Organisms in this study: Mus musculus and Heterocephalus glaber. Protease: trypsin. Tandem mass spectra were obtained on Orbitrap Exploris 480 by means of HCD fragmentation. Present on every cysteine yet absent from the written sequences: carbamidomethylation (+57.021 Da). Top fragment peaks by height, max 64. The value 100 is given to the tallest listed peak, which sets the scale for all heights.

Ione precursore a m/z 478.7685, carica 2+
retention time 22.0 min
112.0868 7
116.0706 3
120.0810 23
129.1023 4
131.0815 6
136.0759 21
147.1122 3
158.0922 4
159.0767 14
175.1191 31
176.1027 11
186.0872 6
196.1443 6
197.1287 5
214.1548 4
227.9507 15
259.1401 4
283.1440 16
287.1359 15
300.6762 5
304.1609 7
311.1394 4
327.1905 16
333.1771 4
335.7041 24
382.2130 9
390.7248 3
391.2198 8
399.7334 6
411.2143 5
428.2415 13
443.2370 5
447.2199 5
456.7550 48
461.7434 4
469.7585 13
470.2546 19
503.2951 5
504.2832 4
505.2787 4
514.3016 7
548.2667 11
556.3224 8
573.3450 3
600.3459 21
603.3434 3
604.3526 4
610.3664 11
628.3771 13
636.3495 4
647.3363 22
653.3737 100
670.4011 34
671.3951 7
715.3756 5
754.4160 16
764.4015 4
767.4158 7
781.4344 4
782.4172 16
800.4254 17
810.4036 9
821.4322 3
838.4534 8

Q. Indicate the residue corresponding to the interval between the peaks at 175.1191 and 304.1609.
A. Here the gap is 129.0418, a match for glutamate (E) with its residue mass of 129.0426.

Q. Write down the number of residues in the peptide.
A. Its length is 8 residues.

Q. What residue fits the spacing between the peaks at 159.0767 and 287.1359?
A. The interval measures 128.0592 and matches glutamine (Q), residue mass 128.0586.

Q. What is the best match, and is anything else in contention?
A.
  TGQPLRER [99%]

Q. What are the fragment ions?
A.
112.0868: imm. R-NH3
131.0815: a2+
158.0922: y1-NH3+
159.0767: b2+
175.1191: y1+
186.0872: internal GQ
259.1401: a3+
287.1359: b3+
304.1609: y2+
327.1905: b6++
335.7041: y5++
390.7248: y6-H2O++
391.2198: y6-NH3++
399.7334: y6++
428.2415: y7++
443.2370: y3-NH3+
469.7585: parent-H2O++
470.2546: parent-NH3++
556.3224: y4-NH3+
573.3450: y4+
636.3495: b6-NH3+
653.3737: b6+
670.4011: y5+
764.4015: b7-H2O+
781.4344: y6-NH3+
782.4172: b7+
838.4534: y7-NH3+

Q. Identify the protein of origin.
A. Apolipoprotein E (APOE, G5CBM7, Heterocephalus glaber), residues 207 to 214.

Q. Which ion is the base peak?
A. It is b6+ at m/z 653.3737: the first 6 residues (TGQPLR), charge 1+.